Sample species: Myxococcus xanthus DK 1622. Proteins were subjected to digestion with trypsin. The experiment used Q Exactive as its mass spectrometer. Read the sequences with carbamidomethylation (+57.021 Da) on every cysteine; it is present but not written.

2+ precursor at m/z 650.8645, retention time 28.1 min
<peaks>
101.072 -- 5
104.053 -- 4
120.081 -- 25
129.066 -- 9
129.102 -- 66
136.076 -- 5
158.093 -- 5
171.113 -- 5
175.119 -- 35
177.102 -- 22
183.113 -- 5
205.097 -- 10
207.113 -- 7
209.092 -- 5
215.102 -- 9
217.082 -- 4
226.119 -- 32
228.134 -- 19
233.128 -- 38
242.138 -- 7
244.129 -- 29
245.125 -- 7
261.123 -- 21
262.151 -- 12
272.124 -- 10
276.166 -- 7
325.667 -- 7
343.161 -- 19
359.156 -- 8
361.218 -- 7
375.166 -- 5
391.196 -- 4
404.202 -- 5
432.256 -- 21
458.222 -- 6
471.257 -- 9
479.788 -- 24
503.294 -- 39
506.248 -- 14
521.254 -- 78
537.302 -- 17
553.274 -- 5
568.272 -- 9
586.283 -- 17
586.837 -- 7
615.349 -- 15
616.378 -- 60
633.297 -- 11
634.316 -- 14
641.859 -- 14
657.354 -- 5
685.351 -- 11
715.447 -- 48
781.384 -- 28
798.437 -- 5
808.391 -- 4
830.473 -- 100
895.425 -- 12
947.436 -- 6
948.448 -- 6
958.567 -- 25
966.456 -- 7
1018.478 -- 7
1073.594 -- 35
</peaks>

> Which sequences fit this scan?
AGVDKDVLAAVSR
Estimated confidence: secure, 99%

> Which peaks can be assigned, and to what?
101.072 a2, 129.066 b2, 158.093 y1-NH3, 171.113 int(AV), 175.119 y1, 215.102 int(VD), 228.134 b3, 244.129 int(DK), 245.125 y2-NH3, 262.151 y2, 272.124 int(GVD), 343.161 b4, 359.156 int(DKD), 361.218 y3, 432.256 y4, 458.222 int(VDKD), 471.257 b5, 479.788 y9++, 503.294 y5, 537.302 y10++, 568.272 b6-H2O, 586.283 b6, 586.837 y11++, 615.349 y12++, 616.378 y6, 641.859 precursor-H2O++, 657.354 a7, 685.351 b7, 715.447 y7, 798.437 b8, 830.473 y8, 958.567 y9, 1073.594 y10

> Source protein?
Uncharacterized protein (MXAN_5685, Q1D0K0), residues 105 to 117.

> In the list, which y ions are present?
y1, y2, y3, y4, y5, y6, y7, y8, y9, y10, y11 and y12.

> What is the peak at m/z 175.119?
That peak, m/z 175.119, is y1: the last residue (R), charge 1+.